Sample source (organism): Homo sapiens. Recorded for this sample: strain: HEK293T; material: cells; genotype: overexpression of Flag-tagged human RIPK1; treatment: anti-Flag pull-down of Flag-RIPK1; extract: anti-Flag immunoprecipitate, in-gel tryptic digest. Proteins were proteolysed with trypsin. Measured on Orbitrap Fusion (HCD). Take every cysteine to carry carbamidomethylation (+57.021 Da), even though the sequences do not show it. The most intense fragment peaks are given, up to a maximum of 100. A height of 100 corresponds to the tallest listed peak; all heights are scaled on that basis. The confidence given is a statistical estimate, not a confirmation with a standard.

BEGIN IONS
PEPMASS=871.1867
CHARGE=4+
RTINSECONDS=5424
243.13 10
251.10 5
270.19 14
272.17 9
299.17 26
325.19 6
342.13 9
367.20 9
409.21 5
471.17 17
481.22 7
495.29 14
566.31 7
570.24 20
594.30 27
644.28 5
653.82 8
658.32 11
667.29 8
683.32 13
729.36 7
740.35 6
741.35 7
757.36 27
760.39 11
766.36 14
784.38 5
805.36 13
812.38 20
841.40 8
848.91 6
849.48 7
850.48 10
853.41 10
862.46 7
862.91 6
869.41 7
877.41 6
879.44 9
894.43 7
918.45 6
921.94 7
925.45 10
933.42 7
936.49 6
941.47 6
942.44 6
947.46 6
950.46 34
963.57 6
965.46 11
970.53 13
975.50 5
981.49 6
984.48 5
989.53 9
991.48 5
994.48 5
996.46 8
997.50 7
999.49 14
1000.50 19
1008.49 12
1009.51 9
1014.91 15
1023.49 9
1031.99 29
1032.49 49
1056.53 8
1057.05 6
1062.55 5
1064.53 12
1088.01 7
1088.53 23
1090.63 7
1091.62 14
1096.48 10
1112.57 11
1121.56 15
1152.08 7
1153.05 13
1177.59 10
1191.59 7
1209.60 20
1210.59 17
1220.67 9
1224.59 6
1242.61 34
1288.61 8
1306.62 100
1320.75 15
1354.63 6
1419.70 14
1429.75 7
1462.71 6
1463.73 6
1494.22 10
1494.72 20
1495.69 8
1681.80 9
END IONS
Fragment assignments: 367.20: y3, 658.32: y6, 805.36: y7, 933.42: y8, 1096.48: y9, 1306.62: y11, 653.82: y11++, 1419.70: y12, 921.94: y16++, 950.46: y17++, 1153.05: y20++, 1209.60: y21++, 1494.22: y26++, 996.46: y26+++, 299.17: b3, 495.29: b5, 965.46: b9, 1064.53: b10, 1177.59: b11, 1088.53: b20++, 741.35: y7-CH4SO, 1242.61: y11-CH4SO, 1288.61: y11-H2O, 941.47: y17-H2O++, 947.46: b9-H2O, 1023.49: b19-NH3++, 325.19: internal QPV, 342.13: internal PDE, 409.21: internal PVPD, 471.17: internal PDEE, 570.24: internal PDEEV, 667.29: internal PVPDEE, 683.32: internal PDEEVI, 1494.72: y26++ isotope
Match: GLQPVPDEEVIELYGGTQHIPLYQM[+15.9949]SGFYGK, 90%
Formula: C159H237N37O49S
Theoretical neutral mass: 3480.6912 Da
Error: +7.6 ppm
Intensity explained: 44%
Bond coverage: 14 of 30
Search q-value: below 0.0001
Protein's organism: Homo sapiens
Measured neutral mass: 3480.718 Da
Residues the ladder does not order: G1-Q3, P4-V5, P6-E9, E12-Y14, G16-H19, P21-L22, S26-F28, Y29-K31